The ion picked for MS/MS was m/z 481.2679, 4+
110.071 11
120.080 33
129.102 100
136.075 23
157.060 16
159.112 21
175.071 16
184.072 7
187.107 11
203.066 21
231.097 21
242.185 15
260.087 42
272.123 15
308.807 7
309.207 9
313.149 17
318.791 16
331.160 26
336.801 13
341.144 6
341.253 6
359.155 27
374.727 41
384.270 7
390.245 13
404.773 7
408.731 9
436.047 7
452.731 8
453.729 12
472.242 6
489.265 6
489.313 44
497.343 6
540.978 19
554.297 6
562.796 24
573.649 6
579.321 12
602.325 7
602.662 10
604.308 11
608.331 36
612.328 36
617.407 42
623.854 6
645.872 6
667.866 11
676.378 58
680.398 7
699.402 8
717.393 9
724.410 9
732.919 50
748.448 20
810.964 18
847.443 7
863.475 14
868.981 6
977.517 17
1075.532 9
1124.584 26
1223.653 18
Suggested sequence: VSDGVIKVFNDMKVRKS
Posterior probability: 0.99
Other possibilities: none
Modifications: none
Theoretical neutral mass: 1921.0455 Da
Species: Homo sapiens
Measured neutral mass: 1921.042 Da
Order not fixed by the main ion series: R15-S17
Assigned peaks:
110.071 11 ?
120.080 33 immonium F
129.102 100 ?
136.075 23 ?
157.060 16 ?
159.112 21 a2
175.071 16 int(SD-CO)
184.072 7 ?
187.107 11 b2
203.066 21 int(SD)
231.097 21 ?
242.185 15 int(IK)
260.087 42 int(SDG)
272.123 15 int(DGV)
308.807 7 ?
309.207 9 y5++
313.149 17 ?
318.791 16 ?
331.160 26 a4
336.801 13 ?
341.144 6 b4-H2O
341.253 6 int(VIK)
359.155 27 b4
374.727 41 y6++
384.270 7 int(KVR)
390.245 13 y3
404.773 7 ?
408.731 9 ?
436.047 7 ?
452.731 8 ?
453.729 12 ?
472.242 6 ?
489.265 6 y8++
489.313 44 y4
497.343 6 ?
540.978 19 y14+++
554.297 6 ?
562.796 24 y9++
573.649 6 ?
579.321 12 y15+++
602.325 7 ?
602.662 10 ?
604.308 11 ?
608.331 36 y16+++
612.328 36 y10++
617.407 42 y5
623.854 6 ?
645.872 6 ?
667.866 11 y11-NH3++
676.378 58 y11++
680.398 7 ?
699.402 8 b7
717.393 9 ?
724.410 9 y12-NH3++
732.919 50 y12++
748.448 20 y6
810.964 18 y14++
847.443 7 ?
863.475 14 y7
868.981 6 ?
977.517 17 y8
1075.532 9 ?
1124.584 26 y9
1223.653 18 y10

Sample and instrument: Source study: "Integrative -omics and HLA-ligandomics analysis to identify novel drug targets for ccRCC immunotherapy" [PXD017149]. Sample species: Homo sapiens. There was no protease digestion in this experiment. Tandem mass spectra were obtained on LTQ Orbitrap by means of HCD fragmentation.